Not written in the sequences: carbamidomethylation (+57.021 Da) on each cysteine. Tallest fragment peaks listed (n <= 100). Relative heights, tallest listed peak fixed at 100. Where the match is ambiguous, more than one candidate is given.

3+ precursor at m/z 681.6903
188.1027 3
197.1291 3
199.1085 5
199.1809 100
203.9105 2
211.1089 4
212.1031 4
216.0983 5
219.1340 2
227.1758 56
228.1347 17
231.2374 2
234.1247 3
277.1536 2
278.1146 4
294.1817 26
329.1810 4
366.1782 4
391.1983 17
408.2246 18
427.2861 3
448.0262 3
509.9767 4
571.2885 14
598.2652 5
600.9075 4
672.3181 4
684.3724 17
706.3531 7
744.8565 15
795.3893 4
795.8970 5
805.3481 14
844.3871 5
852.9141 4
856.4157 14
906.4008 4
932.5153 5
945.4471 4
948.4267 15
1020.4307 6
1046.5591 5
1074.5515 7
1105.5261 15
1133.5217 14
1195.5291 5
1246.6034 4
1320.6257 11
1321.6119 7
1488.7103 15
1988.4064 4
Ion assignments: nothing assigned
Interpretation: unknown
Neutral mass: 2042.049 Da

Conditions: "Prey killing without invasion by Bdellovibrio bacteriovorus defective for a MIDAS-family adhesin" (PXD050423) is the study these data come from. Conditions of this sample: organism: Escherichia coli prey with Bdellovibrio bacteriovorus predator; strain: B. bacteriovorus HD100 Δbd0875 on E. coli S17-1; material: empty bdelloplasts enriched by Percoll gradient; genotype: predator deletion of bd0875 (MIDAS adhesin). The proteins were cleaved with trypsin. Data were collected with HCD fragmentation on Q Exactive.